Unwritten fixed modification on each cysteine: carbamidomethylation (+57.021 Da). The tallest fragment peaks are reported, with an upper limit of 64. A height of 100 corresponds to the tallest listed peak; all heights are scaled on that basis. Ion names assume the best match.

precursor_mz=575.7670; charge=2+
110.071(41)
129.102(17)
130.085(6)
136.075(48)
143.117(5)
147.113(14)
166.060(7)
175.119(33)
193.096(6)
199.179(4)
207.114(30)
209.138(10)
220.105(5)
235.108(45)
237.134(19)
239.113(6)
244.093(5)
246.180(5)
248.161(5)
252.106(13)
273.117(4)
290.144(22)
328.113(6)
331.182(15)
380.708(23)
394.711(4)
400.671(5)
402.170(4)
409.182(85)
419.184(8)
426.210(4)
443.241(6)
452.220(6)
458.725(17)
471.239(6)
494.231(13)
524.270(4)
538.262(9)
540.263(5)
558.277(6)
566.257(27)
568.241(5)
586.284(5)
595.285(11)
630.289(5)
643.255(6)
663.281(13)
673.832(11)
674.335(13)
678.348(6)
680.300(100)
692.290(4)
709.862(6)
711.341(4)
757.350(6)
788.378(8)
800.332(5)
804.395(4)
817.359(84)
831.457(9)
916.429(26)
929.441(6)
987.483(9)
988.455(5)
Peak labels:
- H immonium, 110.071
- Y immonium, 136.075
- y1, 175.119
- a2, 207.114
- internal VH-CO, 209.138
- b2, 235.108
- internal VH, 237.134
- y2-NH3, 273.117
- y2, 290.144
- y6-NH3 2+, 400.671
- y6 2+, 409.182
- y3, 419.184
- a4, 443.241
- b4, 471.239
- y8 2+, 494.231
- y4, 566.257
- y5-NH3, 663.281
- y5, 680.300
- y6-NH3, 800.332
- y6, 817.359
- y7, 916.429
Putative peptide: YAVHNFEDR (0.99)
Formula: C51H71N15O16
Mass error: -0.8 ppm
Explained intensity: 66%
Bond coverage: 8 of 8
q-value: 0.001
Measured neutral mass: 1149.519 Da
Order not shown by the fragments: none

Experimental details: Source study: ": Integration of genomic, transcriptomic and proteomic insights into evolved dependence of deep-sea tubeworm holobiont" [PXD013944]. The sample: organism: Paraescarpia echinospica with endosymbiont; material: trophosome; setting: deep-sea cold seep. The enzyme used for digestion was trypsin. Mass spectrometer: LTQ Orbitrap.